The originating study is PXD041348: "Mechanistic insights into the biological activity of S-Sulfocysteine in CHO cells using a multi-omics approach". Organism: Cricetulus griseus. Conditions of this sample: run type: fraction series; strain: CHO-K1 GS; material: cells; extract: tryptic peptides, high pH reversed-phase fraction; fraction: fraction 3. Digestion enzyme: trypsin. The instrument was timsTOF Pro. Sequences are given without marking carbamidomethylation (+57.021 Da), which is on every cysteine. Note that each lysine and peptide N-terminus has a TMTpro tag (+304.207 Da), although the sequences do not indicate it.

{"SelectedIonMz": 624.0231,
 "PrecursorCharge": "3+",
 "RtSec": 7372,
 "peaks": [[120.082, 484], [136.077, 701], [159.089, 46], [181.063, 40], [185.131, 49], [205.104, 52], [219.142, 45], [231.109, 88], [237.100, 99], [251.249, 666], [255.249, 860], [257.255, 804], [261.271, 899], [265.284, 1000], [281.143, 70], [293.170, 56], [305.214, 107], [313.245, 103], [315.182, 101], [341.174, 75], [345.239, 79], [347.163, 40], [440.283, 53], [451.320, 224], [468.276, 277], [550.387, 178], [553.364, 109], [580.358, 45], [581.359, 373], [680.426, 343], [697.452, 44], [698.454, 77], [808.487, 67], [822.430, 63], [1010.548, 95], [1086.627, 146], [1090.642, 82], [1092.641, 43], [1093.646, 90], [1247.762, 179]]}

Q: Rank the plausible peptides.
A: YIVQSDYFVK
Certainty: almost certain, 99%

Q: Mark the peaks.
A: 136.08 (imm Y), 120.08 (imm F), 581.36 (b2), 680.43 (b3), 468.28 (b1), 451.32 (y1), 550.39 (y2), 553.36 (a2), 305.21 (cleaved tag), 1010.55 (b6), 808.49 (b4), 440.28 (a1), 697.45 (y3)

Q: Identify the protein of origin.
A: ADP-ribosylhydrolase ARH1 (H671_4g13178, A0A061I5M8), residues 210 to 219 (shared; other genes: 2).